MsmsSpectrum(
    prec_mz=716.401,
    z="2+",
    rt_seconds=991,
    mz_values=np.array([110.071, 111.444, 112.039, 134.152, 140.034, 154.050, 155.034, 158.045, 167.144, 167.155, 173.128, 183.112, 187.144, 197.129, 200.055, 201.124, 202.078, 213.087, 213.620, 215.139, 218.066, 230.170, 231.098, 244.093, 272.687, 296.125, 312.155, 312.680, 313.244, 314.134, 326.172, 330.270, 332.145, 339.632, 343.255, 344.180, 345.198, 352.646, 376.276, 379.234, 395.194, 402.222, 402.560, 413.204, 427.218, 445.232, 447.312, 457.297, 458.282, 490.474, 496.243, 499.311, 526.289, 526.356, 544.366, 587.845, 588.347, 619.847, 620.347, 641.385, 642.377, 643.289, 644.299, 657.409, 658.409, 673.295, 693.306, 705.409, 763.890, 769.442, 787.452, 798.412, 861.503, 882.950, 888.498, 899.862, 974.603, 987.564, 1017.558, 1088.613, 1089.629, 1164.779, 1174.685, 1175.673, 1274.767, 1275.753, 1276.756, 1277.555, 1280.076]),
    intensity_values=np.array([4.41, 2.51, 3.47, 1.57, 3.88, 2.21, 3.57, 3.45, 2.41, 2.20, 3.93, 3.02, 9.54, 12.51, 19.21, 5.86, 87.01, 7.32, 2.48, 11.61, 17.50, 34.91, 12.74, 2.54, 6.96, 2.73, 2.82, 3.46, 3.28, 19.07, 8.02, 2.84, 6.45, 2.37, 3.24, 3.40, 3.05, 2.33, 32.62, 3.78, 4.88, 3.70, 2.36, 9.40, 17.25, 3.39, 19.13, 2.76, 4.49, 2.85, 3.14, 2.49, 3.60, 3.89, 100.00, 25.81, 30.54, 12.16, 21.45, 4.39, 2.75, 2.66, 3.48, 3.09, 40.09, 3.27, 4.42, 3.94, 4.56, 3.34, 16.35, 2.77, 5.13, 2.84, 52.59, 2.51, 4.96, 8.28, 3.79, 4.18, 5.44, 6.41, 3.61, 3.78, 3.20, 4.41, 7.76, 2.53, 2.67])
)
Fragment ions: 376.28 [y1]; 447.31 [y2]; 544.37 [y3]; 658.41 [y4]; 787.45 [y5]; 888.50 [y6]; 987.56 [y7]; 1088.61 [y8]; 215.14 [b2]; 344.18 [b3]; 445.23 [b4]; 526.36 [y3-H2O]; 641.39 [y4-NH3]; 769.44 [y5-H2O]; 197.13 [b2-H2O]; 326.17 [b3-H2O]; 427.22 [b4-H2O]; 526.29 [b5-H2O]; 187.14 [a2]; 173.13 [int. TV-CO]; 183.11 [int. TV-H2O]; 201.12 [int. TV]; 213.09 [int. TE-H2O]; 231.10 [int. TE]; 244.09 [int. EN]; 314.13 [int. TET-H2O]; 332.15 [int. TET]; 230.17 [tag ion]
Call: ITETVTENPAK[+229.1629]
Confidence in the match: 99%
Modifications: a TMT 6/10/11-plex tag on K11; Molecular formula: C59[13C]4H107N14[15N]O22; Calculated mass: 1430.7820 Da; Explained intensity: 52%; Bond coverage: 9 of 10; Source protein: Thioredoxin family protein (EU348_01840, A0A411DHY6); Position in protein: 174-184; Observed mass: 1430.787 Da; Order not shown by the fragments: I1-T2

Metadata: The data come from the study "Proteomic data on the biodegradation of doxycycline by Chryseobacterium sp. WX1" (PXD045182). The biological material was derived from Chryseobacterium sp. P567. Recorded for this sample: strain: WX1; material: cells; time: 24 h; medium: doxycycline degradation medium. Cleavage enzyme: trypsin. Fragmentation was carried out by HCD, with Orbitrap Exploris 480 as the instrument.